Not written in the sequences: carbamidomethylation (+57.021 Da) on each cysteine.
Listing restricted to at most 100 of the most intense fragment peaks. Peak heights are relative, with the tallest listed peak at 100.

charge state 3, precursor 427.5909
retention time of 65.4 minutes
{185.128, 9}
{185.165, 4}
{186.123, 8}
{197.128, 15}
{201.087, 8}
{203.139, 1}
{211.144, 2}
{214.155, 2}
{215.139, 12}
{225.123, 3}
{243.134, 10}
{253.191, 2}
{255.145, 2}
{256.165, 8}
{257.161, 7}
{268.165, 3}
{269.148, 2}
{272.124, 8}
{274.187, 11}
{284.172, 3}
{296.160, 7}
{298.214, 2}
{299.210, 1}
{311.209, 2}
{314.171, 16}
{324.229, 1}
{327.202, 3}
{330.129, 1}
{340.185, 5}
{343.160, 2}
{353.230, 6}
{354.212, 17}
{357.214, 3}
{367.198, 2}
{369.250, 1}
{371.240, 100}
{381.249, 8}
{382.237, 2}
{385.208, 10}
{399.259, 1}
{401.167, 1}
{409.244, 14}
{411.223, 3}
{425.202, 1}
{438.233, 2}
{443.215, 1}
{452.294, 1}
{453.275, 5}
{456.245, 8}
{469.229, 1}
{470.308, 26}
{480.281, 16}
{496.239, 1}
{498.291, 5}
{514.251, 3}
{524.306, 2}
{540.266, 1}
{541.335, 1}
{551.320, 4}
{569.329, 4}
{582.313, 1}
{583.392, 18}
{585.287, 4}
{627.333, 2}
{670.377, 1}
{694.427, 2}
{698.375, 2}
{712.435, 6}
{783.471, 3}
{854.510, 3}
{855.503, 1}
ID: ELALAAELVPVR
Confidence: 99%
Elemental formula: C58H101N15O17 | Monoisotopic mass: 1279.7500 Da | Precursor error: +0.7 ppm | Share of listed intensity explained: 81% | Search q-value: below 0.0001 | Protein: Uncharacterized protein (LMXM_31_0350, E9B2F6) | Protein's organism: Leishmania mexicana
Assigned peaks:
m/z 274.187: y2
m/z 371.240: y3
m/z 186.123: y3^2+
m/z 470.308: y4
m/z 583.392: y5
m/z 712.435: y6
m/z 783.471: y7
m/z 854.510: y8
m/z 243.134: b2
m/z 314.171: b3
m/z 498.291: b5
m/z 569.329: b6
m/z 698.375: b7
m/z 257.161: y2-NH3
m/z 353.230: y3-H2O
m/z 354.212: y3-NH3
m/z 452.294: y4-H2O
m/z 694.427: y6-H2O
m/z 225.123: b2-H2O
m/z 296.160: b3-H2O
m/z 409.244: b4-H2O
m/z 480.281: b5-H2O
m/z 551.320: b6-H2O
m/z 215.139: a2
m/z 541.335: a6
m/z 670.377: a7
m/z 185.128: int. LA
m/z 197.128: int. VP
m/z 201.087: int. AE
m/z 256.165: int. ALA
m/z 272.124: int. AAE
m/z 298.214: int. LAL
m/z 327.202: int. ALAA
m/z 369.250: int. LALA
m/z 385.208: int. LAAE

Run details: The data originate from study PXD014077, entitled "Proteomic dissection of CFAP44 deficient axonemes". Taxonomy: Leishmania mexicana MHOM/GT/2001/U1103. The sample: strain: MHOM/GT/2001/U1103 Cas9 T7; material: flagellar skeletons (axonemes) of promastigotes; genotype: parental (Cas9 T7); extract: detergent- and salt-insoluble flagellar skeleton fraction. The peptides come from proteins digested with trypsin. Recorded with HCD fragmentation (instrument: Q Exactive).